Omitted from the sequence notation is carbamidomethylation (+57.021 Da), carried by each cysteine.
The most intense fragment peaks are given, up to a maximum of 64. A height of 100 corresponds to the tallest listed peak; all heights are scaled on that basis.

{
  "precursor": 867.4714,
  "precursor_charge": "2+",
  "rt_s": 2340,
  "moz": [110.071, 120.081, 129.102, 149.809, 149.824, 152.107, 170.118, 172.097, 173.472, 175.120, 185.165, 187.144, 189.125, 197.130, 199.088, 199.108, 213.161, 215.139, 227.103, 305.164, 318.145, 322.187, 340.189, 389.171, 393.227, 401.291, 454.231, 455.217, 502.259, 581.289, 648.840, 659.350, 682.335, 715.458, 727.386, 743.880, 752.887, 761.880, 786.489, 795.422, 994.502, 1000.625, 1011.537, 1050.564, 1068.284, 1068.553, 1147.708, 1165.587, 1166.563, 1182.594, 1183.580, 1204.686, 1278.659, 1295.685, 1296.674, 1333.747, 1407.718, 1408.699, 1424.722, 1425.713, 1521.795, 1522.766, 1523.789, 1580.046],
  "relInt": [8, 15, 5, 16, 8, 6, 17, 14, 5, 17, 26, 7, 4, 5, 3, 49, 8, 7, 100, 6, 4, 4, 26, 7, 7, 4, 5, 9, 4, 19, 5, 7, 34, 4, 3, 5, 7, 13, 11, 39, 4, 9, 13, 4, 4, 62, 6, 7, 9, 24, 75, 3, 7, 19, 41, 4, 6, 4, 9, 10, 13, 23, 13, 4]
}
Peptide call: VIPELNGK[Lactyl]LTGM[Oxidation]AFR, likely, 70%
Precursor neutral mass: 1732.928 Da
Fragment ions:
175.120,y1
322.187,y2
393.227,y3
1011.537,y8
1068.553,y9
1182.594,y10
1295.685,y11
1424.722,y12
1521.795,y13
213.161,b2
305.164,y2-NH3
994.502,y8-NH3
1165.587,y10-NH3
1278.659,y11-NH3
1407.718,y12-NH3
752.887,y13-NH3²⁺
185.165,a2
340.189,internal IPE
454.231,internal PELN
120.081,immonium F
1425.713,y12 isotope

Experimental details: Biological source: Mus musculus. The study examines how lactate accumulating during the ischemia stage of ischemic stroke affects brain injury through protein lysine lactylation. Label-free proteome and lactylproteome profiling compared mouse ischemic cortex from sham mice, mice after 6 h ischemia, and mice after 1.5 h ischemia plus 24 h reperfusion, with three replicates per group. Cleavage enzyme: trypsin. MS2 spectra: HCD, acquired on Q Exactive Plus.